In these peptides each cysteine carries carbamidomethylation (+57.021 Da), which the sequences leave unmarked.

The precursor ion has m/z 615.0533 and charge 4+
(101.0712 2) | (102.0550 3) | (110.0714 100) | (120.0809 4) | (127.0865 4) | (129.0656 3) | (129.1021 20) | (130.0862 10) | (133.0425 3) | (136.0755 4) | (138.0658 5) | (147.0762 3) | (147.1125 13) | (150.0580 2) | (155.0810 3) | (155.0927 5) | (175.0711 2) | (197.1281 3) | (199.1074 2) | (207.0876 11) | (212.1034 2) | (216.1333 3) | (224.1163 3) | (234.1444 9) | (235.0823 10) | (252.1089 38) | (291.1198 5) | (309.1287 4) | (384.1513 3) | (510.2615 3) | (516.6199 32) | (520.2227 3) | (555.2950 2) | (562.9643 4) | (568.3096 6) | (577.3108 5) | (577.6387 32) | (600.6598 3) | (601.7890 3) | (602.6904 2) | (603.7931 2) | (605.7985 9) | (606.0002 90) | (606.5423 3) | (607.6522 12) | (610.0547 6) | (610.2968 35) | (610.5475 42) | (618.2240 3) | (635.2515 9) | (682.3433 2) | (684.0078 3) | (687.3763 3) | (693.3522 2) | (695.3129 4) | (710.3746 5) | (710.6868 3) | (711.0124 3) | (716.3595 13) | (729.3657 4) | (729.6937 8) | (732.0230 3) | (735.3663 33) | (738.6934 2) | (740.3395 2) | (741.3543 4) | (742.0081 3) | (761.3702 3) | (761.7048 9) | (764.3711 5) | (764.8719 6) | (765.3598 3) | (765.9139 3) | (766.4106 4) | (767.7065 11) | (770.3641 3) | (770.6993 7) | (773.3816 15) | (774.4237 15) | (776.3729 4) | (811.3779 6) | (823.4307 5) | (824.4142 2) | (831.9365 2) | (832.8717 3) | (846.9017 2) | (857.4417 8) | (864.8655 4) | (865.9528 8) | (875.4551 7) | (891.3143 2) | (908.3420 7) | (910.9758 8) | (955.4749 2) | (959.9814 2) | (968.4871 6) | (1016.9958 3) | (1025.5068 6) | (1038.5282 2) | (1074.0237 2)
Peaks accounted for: {"110.0714": "H immonium", "120.0809": "F immonium", "127.0865": "internal-GP-CO", "129.1021": "y1-H2O+", "130.0862": "y1-NH3+", "133.0425": "C(cam) immonium", "147.1125": "y1+", "155.0810": "internal-GP", "212.1034": "internal-PN", "216.1333": "y2-H2O+", "224.1163": "a2+", "234.1444": "y2+", "235.0823": "b2-NH3+", "252.1089": "b2+", "291.1198": "b3-H2O+", "309.1287": "b3+", "384.1513": "internal-GPND", "516.6199": "y14+++", "520.2227": "b5+", "607.6522": "y17+++", "610.0547": "precursor-H2O++++", "610.2968": "precursor-NH3++++", "610.5475": "precursor-NH3++++ isotope", "618.2240": "b6-NH3+", "635.2515": "b6+", "684.0078": "y19+++", "695.3129": "y6+", "716.3595": "y20+++", "735.3663": "y21+++", "741.3543": "b21+++", "765.9139": "y14-NH3++", "766.4106": "y14-NH3++ isotope", "770.3641": "b22+++", "770.6993": "b22+++ isotope", "773.3816": "y22+++", "774.4237": "y14++", "823.4307": "y15-NH3++", "831.9365": "y15++", "875.4551": "y16++", "891.3143": "b9-NH3+", "908.3420": "b9+", "910.9758": "y17++", "959.9814": "y18-NH3++", "968.4871": "y18++", "1016.9958": "y19-NH3++", "1025.5068": "y19++"}
Rank 1: HNGPNDASDGTVRLRGLPFGCSK selected as M+2, probability 0.99
Modified residues: only the fixed ones
Chemical formula: C102H163N35O34S
Theoretical neutral mass: 2454.1822 Da
Explained intensity: 61%
Bond coverage: 12 of 22
From protein: Heterogeneous nuclear ribonucleoprotein H3 (HNRNPH3, P31942)
Location: 7-29
Protein's organism: Homo sapiens
Residues whose order the peaks leave open: G10-L17, P18-C21

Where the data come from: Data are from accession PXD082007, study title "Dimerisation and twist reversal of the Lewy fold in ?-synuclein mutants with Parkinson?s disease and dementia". The sample comes from Homo sapiens. Experimental condition: material: brain; extract: sarkosyl-insoluble fraction; method: label-free LC-MS/MS, Q Exactive Plus. Digestion enzyme: trypsin. The technique used to fragment the peptides was HCD.